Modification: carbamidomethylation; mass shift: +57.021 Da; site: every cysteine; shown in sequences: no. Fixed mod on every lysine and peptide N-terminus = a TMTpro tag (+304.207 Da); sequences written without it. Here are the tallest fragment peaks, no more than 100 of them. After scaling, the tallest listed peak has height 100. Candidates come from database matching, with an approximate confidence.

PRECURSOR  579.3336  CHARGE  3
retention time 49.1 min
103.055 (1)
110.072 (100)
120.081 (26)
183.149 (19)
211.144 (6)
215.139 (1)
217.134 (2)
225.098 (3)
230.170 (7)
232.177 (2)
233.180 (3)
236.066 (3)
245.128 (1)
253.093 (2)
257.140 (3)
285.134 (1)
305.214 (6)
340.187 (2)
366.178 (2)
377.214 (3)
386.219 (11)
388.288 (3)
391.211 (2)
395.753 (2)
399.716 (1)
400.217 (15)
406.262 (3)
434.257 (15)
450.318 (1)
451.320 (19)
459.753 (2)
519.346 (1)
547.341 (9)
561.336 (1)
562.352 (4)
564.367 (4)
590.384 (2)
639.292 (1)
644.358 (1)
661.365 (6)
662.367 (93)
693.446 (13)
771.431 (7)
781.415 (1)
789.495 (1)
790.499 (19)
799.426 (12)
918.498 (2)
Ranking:
* ELDHFPLEK (secure, 99%)
Molecular formula: C68[13C]14H128N14[15N]4O22
Theoretical neutral mass: 1734.9802 Da
Precursor error: -0.7 ppm
Matched intensity: 87%
Backbone bonds with an ion: 7 of 8
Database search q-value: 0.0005
Species: Homo sapiens
Peak annotations:
- 110.072: imm. H
- 120.081: imm. F
- 183.149: int. PL-CO
- 211.144: int. PL
- 217.134: int. FP-CO
- 225.098: int. DH-CO
- 245.128: int. FP
- 253.093: int. DH
- 257.140: int. HF-CO
- 285.134: int. HF
- 305.214: intact tag
- 340.187: int. PLE
- 366.178: int. LDH
- 391.211: b4-H2O++
- 395.753: y4++
- 400.217: b4++
- 406.262: a1
- 434.257: b1
- 451.320: y1
- 519.346: a2
- 547.341: b2
- 562.352: y2-H2O
- 644.358: b3-H2O
- 662.367: b3
- 693.446: y3
- 771.431: a4
- 781.415: b4-H2O
- 790.499: y4
- 799.426: b4

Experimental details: The sample under study is from Homo sapiens. Experimental condition: strain: PC3; fraction: 8. For digestion, trypsin was used. The instrument was Q Exactive, and the fragmentation method was HCD.